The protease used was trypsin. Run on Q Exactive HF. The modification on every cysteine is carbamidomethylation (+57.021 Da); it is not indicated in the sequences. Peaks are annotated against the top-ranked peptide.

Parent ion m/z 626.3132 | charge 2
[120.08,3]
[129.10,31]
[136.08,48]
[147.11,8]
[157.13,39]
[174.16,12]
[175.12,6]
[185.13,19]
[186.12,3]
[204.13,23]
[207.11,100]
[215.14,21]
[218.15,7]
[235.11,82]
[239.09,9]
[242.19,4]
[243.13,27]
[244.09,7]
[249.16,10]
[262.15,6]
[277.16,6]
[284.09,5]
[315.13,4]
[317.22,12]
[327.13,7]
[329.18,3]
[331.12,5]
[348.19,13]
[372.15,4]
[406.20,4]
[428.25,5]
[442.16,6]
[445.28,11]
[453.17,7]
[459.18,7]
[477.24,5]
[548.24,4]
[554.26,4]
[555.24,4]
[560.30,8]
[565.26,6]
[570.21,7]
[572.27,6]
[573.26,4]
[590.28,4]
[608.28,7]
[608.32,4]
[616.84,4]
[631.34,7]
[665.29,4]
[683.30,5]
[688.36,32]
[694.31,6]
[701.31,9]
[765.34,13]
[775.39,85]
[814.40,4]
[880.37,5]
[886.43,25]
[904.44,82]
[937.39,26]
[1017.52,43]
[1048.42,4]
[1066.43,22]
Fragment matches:
147.11  y1+ +K
204.13  y2+ +G
317.22  y3+ +I
445.28  y4+ +Q
560.30  y5+ +D
631.34  y6+ +A
688.36  y7+ +G
775.39  y8+ +S
904.44  y9+ +E
1017.52  y10+ +I
235.11  b2+ +AY
348.19  b3+ +I
477.24  b4+ +E
129.10  y1-H2O+
186.12  y2-H2O+
428.25  y4-NH3+
886.43  y9-H2O+
207.11  a2+
215.14  internal IE-CO
243.13  internal IE
244.09  internal DQ
249.16  internal YI-CO
277.16  internal YI
315.13  internal ADQ
331.12  internal SGAD
372.15  internal GADQ
406.20  internal YIE
136.08  Imm-Y
Likeliest peptide: AYIESGADQIGK
Confidence: 0.99
PTMs: none
Elemental formula: C54H86N14O20
Error: -1.9 ppm
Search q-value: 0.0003
Measured neutral mass: 1250.612 Da